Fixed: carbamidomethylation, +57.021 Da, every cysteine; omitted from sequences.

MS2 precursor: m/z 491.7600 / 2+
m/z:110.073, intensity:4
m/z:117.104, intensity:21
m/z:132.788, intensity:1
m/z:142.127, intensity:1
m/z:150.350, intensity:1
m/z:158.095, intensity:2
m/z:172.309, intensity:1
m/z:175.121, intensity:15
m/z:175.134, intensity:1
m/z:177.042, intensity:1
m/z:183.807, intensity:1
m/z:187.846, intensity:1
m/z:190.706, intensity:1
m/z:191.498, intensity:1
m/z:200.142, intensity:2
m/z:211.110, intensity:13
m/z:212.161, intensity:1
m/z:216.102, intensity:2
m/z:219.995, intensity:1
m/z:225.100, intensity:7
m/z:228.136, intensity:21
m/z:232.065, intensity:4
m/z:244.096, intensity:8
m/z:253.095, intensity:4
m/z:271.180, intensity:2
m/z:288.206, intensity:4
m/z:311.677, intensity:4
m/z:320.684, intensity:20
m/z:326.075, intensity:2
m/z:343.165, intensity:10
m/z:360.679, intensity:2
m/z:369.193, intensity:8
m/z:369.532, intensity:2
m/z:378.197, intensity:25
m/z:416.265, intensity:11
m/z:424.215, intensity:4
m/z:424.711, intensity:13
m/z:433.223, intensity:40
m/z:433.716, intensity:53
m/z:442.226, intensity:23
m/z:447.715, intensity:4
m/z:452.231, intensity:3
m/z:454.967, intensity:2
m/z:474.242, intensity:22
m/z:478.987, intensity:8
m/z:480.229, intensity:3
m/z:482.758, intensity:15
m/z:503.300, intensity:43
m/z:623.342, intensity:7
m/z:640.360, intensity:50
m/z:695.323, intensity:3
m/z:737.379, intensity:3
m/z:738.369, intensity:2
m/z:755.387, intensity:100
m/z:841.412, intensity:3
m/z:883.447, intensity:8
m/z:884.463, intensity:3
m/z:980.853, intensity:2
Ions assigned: 110.073 immonium H, 158.095 y1-17, 175.121 y1, 200.142 a2, 211.110 b2-17, 216.102 internal-SQ, 225.100 internal-HS, 228.136 b2, 244.096 internal-QD, 253.095 internal-DH, 271.180 y2-17, 288.206 y2, 311.677 y5-18^2, 320.684 y5^2, 343.165 b3, 369.193 y6-18^2, 378.197 y6^2, 416.265 y3, 433.223 y7-18^2, 433.716 y7-17^2, 442.226 y7^2, 452.231 a4, 480.229 b4, 482.758 precursor-18^2, 503.300 y4, 640.360 y5, 695.323 b6, 737.379 y6-18, 755.387 y6, 883.447 y7
Call: VQDHSQIR (high, 99%)
Modifications: none | Molecular formula: C40H67N15O14 | Calculated mass: 981.4992 Da | Precursor error: +6.4 ppm | From protein: Zinc finger CW-type PWWP domain protein 1 (ZCWPW1, Q9H0M4) | Protein positions: 233-240 | Protein's organism: Homo sapiens | Measured neutral mass: 981.505 Da | Residues whose order the peaks leave open: none

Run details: Sample from Homo sapiens. Peptides were fragmented with HCD.